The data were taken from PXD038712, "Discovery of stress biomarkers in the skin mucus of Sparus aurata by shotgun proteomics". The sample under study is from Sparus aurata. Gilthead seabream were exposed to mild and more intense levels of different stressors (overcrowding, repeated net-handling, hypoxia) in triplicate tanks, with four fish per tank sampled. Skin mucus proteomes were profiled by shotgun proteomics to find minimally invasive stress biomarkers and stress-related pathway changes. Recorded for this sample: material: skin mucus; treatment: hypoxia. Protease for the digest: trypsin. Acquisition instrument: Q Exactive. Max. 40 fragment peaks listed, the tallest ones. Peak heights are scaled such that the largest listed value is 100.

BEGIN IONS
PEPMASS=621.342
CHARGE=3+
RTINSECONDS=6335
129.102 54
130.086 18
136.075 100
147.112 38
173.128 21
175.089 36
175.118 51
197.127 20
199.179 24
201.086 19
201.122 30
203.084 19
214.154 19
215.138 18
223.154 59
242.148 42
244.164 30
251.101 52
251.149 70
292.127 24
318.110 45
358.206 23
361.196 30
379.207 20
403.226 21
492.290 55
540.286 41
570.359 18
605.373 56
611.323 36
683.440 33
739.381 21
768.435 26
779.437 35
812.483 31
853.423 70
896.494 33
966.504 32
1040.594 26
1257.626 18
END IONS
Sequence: HLQIIYQINQAHLDR
Confidence: secure
Modified residues: none
Matched intensity: 58%
Bond coverage: 12 of 14
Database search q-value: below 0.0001
Species: Sparus aurata
Assigned peaks:
m/z 136.08: imm(Y)
m/z 853.42: y7+
m/z 251.15: b2+
m/z 223.15: a2+
m/z 605.37: b5+
m/z 492.29: b4+
m/z 175.12: y1+
m/z 242.15: internal LQ
m/z 540.29: y4+
m/z 611.32: y5+
m/z 896.49: b7+
m/z 966.50: y8+
m/z 361.20: b3-H2O+
m/z 768.44: b6+
m/z 292.13: internal YQ
m/z 403.23: y3+
m/z 739.38: y6+
m/z 379.21: b3+
m/z 214.15: internal LQ-CO
m/z 1257.63: y10+